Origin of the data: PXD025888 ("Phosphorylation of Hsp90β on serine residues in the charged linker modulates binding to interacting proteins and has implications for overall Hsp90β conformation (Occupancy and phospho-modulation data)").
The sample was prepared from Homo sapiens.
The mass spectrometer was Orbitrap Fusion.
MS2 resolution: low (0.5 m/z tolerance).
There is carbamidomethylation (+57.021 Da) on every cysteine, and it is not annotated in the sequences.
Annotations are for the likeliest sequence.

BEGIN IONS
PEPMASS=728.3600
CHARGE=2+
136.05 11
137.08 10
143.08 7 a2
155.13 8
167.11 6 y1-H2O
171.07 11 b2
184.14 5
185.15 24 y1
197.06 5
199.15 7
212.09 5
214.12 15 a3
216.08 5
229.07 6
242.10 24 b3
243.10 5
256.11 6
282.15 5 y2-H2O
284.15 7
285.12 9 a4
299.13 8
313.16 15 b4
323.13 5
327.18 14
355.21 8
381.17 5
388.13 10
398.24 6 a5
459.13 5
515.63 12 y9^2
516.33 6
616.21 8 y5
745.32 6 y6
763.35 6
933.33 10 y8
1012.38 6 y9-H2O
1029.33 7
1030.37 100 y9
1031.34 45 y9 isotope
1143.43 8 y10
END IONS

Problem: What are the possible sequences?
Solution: VAAALPGMESTQDR[+10.0083]
Conf.: 99%
Other contenders: n/a

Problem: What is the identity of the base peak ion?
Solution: Ion: y9. m/z: 1030.37. Corresponds to the last 9 residues (PGMESTQDR), charge 1+.

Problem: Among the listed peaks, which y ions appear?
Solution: y1, y5, y6, y8, y9 and y10.

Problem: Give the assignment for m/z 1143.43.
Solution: The signal at m/z 1143.43 is annotated y10: the last 10 residues (LPGMESTQDR), charge 1+.

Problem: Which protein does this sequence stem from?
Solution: Ras-related protein Rab-6A (RAB6A, P20340), residues 170 to 183.